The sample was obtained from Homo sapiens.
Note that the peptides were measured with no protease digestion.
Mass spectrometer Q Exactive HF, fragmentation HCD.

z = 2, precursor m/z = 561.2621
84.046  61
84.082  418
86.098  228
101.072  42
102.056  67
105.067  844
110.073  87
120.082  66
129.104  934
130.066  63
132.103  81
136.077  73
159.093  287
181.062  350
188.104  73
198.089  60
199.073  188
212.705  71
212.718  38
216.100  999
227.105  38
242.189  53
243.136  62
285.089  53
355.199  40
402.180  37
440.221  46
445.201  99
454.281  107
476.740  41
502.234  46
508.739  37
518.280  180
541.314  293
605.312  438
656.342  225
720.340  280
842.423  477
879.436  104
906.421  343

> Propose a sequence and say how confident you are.
SQWDSPM[+15.9949]RV
Posterior probability: 99%

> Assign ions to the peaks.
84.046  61 [immonium Q-NH3]
84.082  418 [unassigned]
86.098  228 [unassigned]
101.072  42 [immonium Q]
102.056  67 [unassigned]
105.067  844 [unassigned]
110.073  87 [unassigned]
120.082  66 [unassigned]
129.104  934 [unassigned]
130.066  63 [unassigned]
132.103  81 [unassigned]
136.077  73 [unassigned]
159.093  287 [immonium W]
181.062  350 [unassigned]
188.104  73 [a2]
198.089  60 [b2-H2O]
199.073  188 [b2-NH3]
212.705  71 [unassigned]
212.718  38 [unassigned]
216.100  999 [b2]
227.105  38 [unassigned]
242.189  53 [unassigned]
243.136  62 [unassigned]
285.089  53 [unassigned]
355.199  40 [unassigned]
402.180  37 [b3]
440.221  46 [unassigned]
445.201  99 [y7-NH3²⁺]
454.281  107 [y4-CH4SO]
476.740  41 [unassigned]
502.234  46 [unassigned]
508.739  37 [y8-H2O²⁺]
518.280  180 [y4]
541.314  293 [y5-CH4SO]
605.312  438 [y5]
656.342  225 [y6-CH4SO]
720.340  280 [y6]
842.423  477 [y7-CH4SO]
879.436  104 [unassigned]
906.421  343 [y7]

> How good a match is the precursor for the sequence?
The calculated m/z equals 561.2558; accordingly, the error equals +11.1 ppm.

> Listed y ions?
y4, y5, y6 and y7.

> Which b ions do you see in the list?
b2 and b3.

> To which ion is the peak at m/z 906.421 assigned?
m/z 906.421, ion y7, the last 7 residues (WDSPMRV), charge 1+.